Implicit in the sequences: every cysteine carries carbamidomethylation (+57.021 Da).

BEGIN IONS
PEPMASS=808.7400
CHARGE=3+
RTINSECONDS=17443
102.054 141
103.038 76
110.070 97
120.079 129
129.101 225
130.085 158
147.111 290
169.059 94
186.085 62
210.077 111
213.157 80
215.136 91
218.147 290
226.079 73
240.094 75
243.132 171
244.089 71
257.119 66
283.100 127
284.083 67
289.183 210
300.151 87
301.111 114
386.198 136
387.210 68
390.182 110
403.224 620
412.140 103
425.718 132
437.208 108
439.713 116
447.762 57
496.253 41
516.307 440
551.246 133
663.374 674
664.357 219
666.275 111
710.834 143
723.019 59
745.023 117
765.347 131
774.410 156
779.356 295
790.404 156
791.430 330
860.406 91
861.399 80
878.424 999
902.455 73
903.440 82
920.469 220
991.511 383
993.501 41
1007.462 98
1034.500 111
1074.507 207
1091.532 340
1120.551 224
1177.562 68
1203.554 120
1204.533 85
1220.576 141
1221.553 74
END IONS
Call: (+43.01)-RLGEHNIEVLEGNEQFINAAK
Estimated probability: 0.99
Calculated monoisotopic mass: 2423.2193 Da | Bonds covered: 10 of 20 | Precursor neutral mass: 2423.198 Da | Order not shown by the fragments: R1-L10, G12-N13
Peaks accounted for:
ion	m/z
y1+	147.11
y2+	218.15
y3+	289.18
y4+	403.22
y5+	516.31
y6+	663.37
y7+	791.43
y8+	920.47
y10+	1091.53
y11+	1220.58
y1-H2O+	129.10
y1-NH3+	130.09
y4-NH3+	386.20
y7-NH3+	774.41
y8-H2O+	902.46
y8-NH3+	903.44
y10-NH3+	1074.51
y11-NH3+	1203.55
int. NA	186.09
int. VL	213.16
int. IE-CO	215.14
int. NE-H2O	226.08
int. IE	243.13
int. NE	244.09
int. NAA	257.12
int. EGN-H2O	283.10
int. LGE	300.15
int. EGN	301.11
int. LGEH	437.21
immonium E	102.05
immonium H	110.07
immonium F	120.08

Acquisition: Organism: Homo sapiens. Conditions of this sample: extract: multidrug inhibitor bead kinase enrichment; method: 2 m monolithic silica-C18 column, Q Exactive. The spectra were recorded with HCD fragmentation.